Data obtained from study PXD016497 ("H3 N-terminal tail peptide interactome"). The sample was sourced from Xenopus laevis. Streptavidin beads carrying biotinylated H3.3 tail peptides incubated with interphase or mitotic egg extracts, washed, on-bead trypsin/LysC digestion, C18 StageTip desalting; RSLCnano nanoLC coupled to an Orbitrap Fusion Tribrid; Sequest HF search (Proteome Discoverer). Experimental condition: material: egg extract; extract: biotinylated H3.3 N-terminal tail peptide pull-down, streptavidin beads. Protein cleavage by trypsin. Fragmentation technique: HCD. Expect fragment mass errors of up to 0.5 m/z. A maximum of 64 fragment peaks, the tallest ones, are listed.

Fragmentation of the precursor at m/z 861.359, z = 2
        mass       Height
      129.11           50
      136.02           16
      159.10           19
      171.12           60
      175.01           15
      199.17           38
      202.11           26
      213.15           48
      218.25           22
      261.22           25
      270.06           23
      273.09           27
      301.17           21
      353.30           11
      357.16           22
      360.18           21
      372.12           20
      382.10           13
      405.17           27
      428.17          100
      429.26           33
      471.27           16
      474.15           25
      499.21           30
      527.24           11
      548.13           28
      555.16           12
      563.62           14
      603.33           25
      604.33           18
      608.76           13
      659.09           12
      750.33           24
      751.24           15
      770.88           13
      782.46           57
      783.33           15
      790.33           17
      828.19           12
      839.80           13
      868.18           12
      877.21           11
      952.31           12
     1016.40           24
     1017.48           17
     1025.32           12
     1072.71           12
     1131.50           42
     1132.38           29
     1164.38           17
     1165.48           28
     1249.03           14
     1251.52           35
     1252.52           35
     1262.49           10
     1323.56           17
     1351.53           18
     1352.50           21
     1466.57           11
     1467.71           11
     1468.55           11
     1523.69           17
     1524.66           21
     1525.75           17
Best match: ASPDGYDCYFENVGGK
Certainty: 0.99
Lower-ranked matches: nothing close
Modified residues: none | Calculated mass: 1720.7039 Da | Intensity explained: 38% | Bond coverage: 11 of 15 | Neutral mass: 1720.703 Da | Stretches of unproven order: A1-S2, C8-Y9, G14-K16
Fragment ions: {"129.11": "y1-H2O", "136.02": "imm Y", "159.10": "b2", "261.22": "y3", "360.18": "y4", "428.17": "b5", "429.26": "b5 13C", "474.15": "y5", "603.33": "y6", "750.33": "y7", "751.24": "y7 13C", "782.46": "y14++", "1016.40": "y9", "1017.48": "y9 13C", "1131.50": "y10", "1132.38": "y10 13C", "1351.53": "y12", "1466.57": "y13", "1467.71": "y13 13C"}